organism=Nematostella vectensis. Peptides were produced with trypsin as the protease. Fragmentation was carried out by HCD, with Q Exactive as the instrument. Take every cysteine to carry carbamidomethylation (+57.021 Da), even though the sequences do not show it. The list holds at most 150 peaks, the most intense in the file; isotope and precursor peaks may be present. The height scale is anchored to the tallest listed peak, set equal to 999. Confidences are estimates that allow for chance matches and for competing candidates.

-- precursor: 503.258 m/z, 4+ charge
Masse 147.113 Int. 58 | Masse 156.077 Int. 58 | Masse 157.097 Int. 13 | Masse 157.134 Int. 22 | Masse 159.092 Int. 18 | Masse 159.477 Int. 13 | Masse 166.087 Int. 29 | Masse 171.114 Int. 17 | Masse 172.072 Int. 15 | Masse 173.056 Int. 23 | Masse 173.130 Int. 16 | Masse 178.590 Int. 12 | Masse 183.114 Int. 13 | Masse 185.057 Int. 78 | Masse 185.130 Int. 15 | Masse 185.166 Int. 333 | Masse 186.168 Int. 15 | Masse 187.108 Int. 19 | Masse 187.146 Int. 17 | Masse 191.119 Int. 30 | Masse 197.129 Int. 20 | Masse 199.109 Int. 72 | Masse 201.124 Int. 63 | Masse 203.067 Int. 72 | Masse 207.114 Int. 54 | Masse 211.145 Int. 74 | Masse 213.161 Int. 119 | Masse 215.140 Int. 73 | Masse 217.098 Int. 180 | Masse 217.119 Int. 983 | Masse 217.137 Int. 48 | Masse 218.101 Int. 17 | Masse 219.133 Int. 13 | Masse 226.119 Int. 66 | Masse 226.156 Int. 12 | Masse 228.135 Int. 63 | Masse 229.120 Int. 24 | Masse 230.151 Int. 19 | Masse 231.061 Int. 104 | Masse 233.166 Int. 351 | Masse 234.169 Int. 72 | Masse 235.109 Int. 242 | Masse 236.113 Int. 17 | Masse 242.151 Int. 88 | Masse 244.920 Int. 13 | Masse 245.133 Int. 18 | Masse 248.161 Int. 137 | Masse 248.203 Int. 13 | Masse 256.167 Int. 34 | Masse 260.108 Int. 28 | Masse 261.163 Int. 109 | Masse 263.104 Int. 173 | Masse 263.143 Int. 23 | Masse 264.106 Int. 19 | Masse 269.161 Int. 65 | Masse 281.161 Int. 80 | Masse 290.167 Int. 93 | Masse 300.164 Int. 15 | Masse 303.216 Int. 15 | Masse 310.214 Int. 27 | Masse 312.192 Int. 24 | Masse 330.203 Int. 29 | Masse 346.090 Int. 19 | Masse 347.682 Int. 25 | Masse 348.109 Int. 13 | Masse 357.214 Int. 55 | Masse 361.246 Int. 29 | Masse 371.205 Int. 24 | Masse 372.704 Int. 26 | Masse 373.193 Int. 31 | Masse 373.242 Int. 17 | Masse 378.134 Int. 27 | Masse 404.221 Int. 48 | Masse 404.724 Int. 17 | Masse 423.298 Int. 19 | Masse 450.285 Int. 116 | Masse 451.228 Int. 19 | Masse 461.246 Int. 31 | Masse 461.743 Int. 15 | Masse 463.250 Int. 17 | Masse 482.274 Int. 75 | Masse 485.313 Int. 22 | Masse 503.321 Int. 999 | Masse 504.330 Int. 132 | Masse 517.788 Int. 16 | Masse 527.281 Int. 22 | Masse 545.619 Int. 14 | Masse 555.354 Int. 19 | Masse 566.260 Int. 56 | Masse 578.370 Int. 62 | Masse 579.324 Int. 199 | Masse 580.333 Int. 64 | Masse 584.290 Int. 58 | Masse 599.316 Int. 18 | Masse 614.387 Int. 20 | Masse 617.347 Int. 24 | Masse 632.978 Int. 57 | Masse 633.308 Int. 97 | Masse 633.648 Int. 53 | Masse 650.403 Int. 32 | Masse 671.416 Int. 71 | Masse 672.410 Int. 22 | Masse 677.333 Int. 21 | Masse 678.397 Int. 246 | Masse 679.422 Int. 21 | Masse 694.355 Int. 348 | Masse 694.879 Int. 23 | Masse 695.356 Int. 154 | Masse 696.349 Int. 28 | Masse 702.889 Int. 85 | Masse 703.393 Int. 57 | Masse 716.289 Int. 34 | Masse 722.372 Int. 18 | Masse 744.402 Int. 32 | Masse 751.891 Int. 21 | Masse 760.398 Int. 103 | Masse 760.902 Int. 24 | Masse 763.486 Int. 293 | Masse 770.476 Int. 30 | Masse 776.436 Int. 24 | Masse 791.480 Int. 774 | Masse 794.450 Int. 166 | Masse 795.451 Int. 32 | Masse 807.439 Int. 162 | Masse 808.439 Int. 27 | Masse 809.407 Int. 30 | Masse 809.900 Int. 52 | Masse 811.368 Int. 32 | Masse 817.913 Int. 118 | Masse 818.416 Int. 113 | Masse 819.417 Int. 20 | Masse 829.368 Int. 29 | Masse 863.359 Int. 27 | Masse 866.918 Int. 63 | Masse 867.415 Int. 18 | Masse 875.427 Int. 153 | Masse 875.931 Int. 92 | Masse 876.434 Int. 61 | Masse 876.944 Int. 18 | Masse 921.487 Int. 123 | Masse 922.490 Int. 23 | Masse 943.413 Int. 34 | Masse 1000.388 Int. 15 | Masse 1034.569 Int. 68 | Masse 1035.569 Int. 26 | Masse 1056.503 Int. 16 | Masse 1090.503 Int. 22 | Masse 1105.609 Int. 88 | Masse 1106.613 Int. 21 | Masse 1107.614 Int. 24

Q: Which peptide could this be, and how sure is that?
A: IFDDDGNKALNIDEFRK [0.99]

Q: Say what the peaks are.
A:
147.113 y1
303.216 y2
450.285 y3
579.324 y4
290.167 y4++
694.355 y5
347.682 y5++
807.439 y6
404.221 y6++
921.487 y7
461.246 y7++
1034.569 y8
517.788 y8++
1105.609 y9
617.347 y10++
702.889 y12++
760.398 y13++
817.913 y14++
545.619 y14+++
875.427 y15++
632.978 y16+++
261.163 b2
281.161 y4-H2O++
677.333 y5-NH3
751.891 y13-NH3++
809.407 y14-NH3++
866.918 y15-NH3++
233.166 a2
346.090 DDD internal
371.205 GNKA internal
378.134 FDD internal
234.169 a2 M+1
404.724 y6++ M+1
580.333 y4 M+1
633.308 y16+++ M+1
633.648 y16+++ M+2
695.356 y5 M+1
703.393 y12++ M+1
760.902 y13++ M+1
808.439 y6 M+1
818.416 y14++ M+1
867.415 y15-NH3++ M+1
875.931 y15++ M+1
876.434 y15++ M+2
876.944 y15++ M+3
922.490 y7 M+1
1035.569 y8 M+1
1106.613 y9 M+1
1107.614 y9 M+2

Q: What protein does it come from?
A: EF-hand domain-containing protein (NEMVEDRAFT_v1g128801, A7SRH0), residues 5 to 21.